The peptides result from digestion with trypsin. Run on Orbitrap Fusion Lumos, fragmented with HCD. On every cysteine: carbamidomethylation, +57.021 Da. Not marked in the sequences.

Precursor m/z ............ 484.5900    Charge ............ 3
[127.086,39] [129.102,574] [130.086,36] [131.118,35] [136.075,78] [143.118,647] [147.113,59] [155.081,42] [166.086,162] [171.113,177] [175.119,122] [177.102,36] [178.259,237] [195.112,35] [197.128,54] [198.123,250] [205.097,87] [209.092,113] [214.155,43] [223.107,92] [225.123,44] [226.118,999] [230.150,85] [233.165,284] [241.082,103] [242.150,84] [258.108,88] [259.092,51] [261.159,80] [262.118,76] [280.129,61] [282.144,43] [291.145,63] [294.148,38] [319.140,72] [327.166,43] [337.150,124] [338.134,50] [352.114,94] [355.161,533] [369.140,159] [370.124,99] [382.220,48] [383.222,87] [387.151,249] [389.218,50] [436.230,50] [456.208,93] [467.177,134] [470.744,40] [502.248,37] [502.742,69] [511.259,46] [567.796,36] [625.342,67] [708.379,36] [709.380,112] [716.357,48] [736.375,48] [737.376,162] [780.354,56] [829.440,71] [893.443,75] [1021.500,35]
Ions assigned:
143.12 a(2)+
129.10 y(1)-H2O+
171.11 b(2)+
230.15 y(2)-CH4SO+
893.44 y(7)+
829.44 y(7)-CH4SO+
502.74 y(8)-NH3++
147.11 y(1)+
780.35 y(6)+
716.36 y(6)-CH4SO+
511.26 y(8)++
294.15 y(2)+
502.25 y(8)-H2O++
130.09 y(1)-NH3+
567.80 y(9)++
1021.50 y(8)+
Candidates:
#1 AVFLQLNEDKM(ox)K | 99%
Mods: oxidation on M11; Elemental formula: C64H106N16O20S; Calculated monoisotopic mass: 1450.7490 Da; Error: -0.6 ppm; Share of listed intensity explained: 27%; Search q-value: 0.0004; Measured neutral mass: 1450.748 Da; Order taken from the database: A1-V2, N7-K10